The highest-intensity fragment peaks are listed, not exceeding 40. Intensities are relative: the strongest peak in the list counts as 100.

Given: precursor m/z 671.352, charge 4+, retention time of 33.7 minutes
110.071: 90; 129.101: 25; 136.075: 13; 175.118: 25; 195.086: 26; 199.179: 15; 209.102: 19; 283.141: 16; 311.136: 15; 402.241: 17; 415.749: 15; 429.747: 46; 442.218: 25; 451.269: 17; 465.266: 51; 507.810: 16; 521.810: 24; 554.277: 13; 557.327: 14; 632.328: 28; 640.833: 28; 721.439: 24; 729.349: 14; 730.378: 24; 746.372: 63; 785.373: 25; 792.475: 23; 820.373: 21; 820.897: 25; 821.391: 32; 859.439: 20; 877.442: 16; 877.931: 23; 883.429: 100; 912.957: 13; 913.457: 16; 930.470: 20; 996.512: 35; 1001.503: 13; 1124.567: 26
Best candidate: HGKTALLHALASSDGVQIHNTENIR - 99%
Modifications: none; Formula: C114H188N38O37; Backbone bonds with an ion: 14 of 24; Protein: Ankyrin repeat and SOCS box protein 6 (ASB6, Q9NWX5); Location: 170-194; Organism: Homo sapiens; Residues the ladder does not order: H1-G2, K3-H8, S12-D14, T21-E22, N23-I24
What each peak is: 110.071 [imm H], 175.118 [y1], 195.086 [b2], 209.102 [internal HA], 402.241 [y3], 429.747 [b8++], 442.218 [y7++], 465.266 [b9++], 521.810 [b10++], 554.277 [y9-NH3++], 557.327 [b11++], 632.328 [y5], 640.833 [y11++], 729.349 [y6-NH3], 730.378 [b15++], 746.372 [y6], 785.373 [y14++], 820.897 [y15++], 877.442 [y16++], 883.429 [y7], 912.957 [y17++], 913.457 [y17++ iso1], 996.512 [y8], 1124.567 [y9]

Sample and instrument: This sample is of Homo sapiens origin. The peptides come from proteins digested with trypsin. Fragmentation by HCD.